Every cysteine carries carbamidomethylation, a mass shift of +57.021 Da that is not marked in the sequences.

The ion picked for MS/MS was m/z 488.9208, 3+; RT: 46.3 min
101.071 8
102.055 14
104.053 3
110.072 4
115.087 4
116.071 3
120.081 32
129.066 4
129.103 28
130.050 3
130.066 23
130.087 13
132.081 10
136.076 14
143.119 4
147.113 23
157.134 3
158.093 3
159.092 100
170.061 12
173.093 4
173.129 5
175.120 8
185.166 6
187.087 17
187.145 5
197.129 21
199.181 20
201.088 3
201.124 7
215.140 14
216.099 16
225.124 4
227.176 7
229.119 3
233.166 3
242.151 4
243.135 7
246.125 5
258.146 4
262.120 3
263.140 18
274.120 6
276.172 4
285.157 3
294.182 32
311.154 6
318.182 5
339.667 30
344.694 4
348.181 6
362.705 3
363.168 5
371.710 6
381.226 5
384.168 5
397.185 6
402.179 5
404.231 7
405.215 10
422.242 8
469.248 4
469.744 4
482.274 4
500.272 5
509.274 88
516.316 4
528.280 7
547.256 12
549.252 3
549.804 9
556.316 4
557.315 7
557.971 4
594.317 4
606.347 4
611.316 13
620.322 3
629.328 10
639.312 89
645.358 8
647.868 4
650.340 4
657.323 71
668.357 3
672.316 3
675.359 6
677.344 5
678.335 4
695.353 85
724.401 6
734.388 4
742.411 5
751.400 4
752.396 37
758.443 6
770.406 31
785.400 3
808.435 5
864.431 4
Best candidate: EIREEIWSQFK, 99%
PTMs: none
Molecular formula: C67H101N17O20
Precursor error: -0.2 ppm
Explained intensity: 68%
Backbone bonds with an ion: 9 of 10
Termini: one end was not made by the enzyme
Identified fragments:
159.092 imm. W
639.312 b(5)-H2O
509.274 y(4)
695.353 y(5)
657.323 b(5)
752.396 b(6)-H2O
294.182 y(2)
120.081 imm. F
770.406 b(6)
339.667 y(5)-NH3^2+
129.103 y(1)-H2O
147.113 y(1)
216.099 int SQ
102.055 a(1)
215.140 a(2)
130.087 y(1)-NH3
405.215 y(3)-NH3
629.328 a(5)
422.242 y(3)
101.071 imm. Q
404.231 y(3)-H2O
528.280 b(4)
243.135 b(2)
274.120 int WS
348.181 y(5)^2+
677.344 y(5)-H2O
381.226 b(3)-H2O
742.411 a(6)
246.125 int WS-CO
384.168 int WSQ-H2O
808.435 y(6)
402.179 int WSQ
363.168 int SQF
276.172 y(2)-H2O
225.124 b(2)-H2O
469.248 y(7)^2+
469.744 b(7)-H2O^2+
668.357 y(10)^2+
549.252 int WSQF

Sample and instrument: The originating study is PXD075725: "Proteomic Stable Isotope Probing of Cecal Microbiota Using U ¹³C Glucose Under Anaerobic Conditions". The peptides result from digestion with trypsin. Mass spectrometer: Orbitrap Fusion Lumos. Fragmentation method: HCD.